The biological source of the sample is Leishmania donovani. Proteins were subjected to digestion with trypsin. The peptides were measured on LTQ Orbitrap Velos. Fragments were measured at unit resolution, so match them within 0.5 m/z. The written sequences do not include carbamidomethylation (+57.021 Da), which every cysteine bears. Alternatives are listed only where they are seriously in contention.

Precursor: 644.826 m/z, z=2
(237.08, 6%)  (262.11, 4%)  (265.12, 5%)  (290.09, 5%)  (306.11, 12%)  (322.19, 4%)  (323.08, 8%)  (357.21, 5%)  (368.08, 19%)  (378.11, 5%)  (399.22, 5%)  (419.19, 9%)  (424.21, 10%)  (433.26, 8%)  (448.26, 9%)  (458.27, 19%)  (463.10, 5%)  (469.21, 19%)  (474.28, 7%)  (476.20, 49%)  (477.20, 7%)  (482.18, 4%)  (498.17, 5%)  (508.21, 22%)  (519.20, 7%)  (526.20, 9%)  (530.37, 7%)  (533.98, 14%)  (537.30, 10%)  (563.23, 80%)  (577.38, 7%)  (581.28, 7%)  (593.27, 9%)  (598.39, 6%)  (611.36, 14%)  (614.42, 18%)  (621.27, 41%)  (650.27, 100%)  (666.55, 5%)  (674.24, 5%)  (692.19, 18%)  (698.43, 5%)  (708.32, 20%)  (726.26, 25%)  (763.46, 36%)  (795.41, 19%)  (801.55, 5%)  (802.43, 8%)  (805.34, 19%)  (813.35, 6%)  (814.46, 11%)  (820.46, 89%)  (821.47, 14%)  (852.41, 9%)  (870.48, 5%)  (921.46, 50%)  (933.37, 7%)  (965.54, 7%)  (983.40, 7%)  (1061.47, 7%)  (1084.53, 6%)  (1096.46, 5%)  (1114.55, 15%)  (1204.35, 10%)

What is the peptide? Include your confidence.
GFYTGLSSGLMR - almost certain

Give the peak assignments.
{"306.11": "y2", "368.08": "b3", "419.19": "y3", "458.27": "y4-H2O", "469.21": "b4", "476.20": "y4", "477.20": "y4 iso1", "498.17": "a5", "508.21": "b5-H2O", "526.20": "b5", "563.23": "y5", "621.27": "b6-H2O", "650.27": "y6", "708.32": "b7-H2O", "726.26": "b7", "763.46": "y7", "795.41": "b8-H2O", "802.43": "y8-H2O", "813.35": "b8", "820.46": "y8", "821.47": "y8 iso1", "852.41": "b9-H2O", "870.48": "b9", "921.46": "y9", "965.54": "b10-H2O", "983.40": "b10", "1084.53": "y10", "1096.46": "b11-H2O", "1114.55": "b11"}

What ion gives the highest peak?
The m/z 650.27 peak is y6, meaning the last 6 residues (SSGLMR), charge 1+.

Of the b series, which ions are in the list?
b3, b4, b5, b7, b8, b9, b10 and b11.